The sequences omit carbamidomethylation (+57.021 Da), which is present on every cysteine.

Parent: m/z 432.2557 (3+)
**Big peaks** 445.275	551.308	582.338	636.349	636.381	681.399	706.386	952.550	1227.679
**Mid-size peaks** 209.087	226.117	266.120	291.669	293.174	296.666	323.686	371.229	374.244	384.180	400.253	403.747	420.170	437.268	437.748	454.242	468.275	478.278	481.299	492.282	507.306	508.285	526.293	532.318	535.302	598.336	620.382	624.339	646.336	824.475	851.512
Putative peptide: VDKTGIVHAGIGK
Chance of being right: 0.99
PTMs: none
Elemental formula: C57H99N17O17
Monoisotopic mass: 1293.7405 Da
Explained intensity: 45%
Bond coverage: 7 of 12
Neutral mass: 1293.745 Da
Annotated peaks:
291.669,y6^2
371.229,internal TGIV
374.244,y4
400.253,internal KTGI
445.275,y5
468.275,y10-17^2
532.318,y11-17^2
582.338,y6
598.336,y12^2
681.399,y7
851.512,y9
952.550,y10

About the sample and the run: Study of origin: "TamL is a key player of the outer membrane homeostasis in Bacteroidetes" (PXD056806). Sample organism: Flavobacterium johnsoniae. Sample details: medium: CYE medium. For digestion, trypsin was used. Tandem mass spectra were obtained on timsTOF Pro.